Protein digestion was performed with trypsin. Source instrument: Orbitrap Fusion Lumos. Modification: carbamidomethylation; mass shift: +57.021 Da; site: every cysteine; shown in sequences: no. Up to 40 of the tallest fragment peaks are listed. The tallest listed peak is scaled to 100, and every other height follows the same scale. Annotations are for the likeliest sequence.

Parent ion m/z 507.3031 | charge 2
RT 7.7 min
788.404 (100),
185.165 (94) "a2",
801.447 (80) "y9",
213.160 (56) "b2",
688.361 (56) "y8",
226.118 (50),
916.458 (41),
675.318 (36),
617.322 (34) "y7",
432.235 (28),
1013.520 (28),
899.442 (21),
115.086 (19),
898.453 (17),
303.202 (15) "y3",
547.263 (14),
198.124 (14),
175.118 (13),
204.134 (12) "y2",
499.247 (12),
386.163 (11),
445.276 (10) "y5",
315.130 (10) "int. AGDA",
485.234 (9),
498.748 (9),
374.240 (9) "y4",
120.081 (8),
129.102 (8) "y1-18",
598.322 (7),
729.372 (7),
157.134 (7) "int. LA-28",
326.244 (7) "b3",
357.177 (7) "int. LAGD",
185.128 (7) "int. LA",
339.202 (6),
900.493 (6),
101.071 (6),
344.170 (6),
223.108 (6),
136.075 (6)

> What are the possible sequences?
#1 IVLAGDAAVGK - 0.99